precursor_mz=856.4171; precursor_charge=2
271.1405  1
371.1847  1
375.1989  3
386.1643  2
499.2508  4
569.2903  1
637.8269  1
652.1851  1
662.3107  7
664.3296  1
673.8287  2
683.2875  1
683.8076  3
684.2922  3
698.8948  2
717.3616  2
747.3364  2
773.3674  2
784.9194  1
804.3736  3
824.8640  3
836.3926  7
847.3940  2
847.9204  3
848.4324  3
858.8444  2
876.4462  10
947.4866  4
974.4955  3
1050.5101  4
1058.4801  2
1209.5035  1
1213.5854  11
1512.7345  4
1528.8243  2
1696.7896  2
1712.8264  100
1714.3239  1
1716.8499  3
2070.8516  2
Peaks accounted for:
  375.1989 y3
  836.3926 y7
  1213.5854 y9
  1512.7345 y12
  271.1405 b3
  386.1643 b4
  499.2508 b5
  662.3107 b6
  876.4462 b7
  947.4866 b8
  747.3364 y6-H2O
Likeliest peptide: AQADIYK[hydroxyisobutyryl]ADFQAER
Estimated confidence: 90%
Alternatives: n/a
Share of listed intensity explained: 26% | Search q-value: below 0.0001 | Source protein: NF-kappa-B essential modulator (Ikbkg, O88522) | Position in protein: 296-309 | Order taken from the database: A1-Q2, D9-Q11, A12-R14

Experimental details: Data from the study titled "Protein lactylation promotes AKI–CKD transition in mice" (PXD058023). organism=Mus musculus. Sample details: material: kidney. Proteins were digested with trypsin. Spectra were acquired on timsTOF Pro. The software merged each recognised isotope cluster into one peak at charge 1.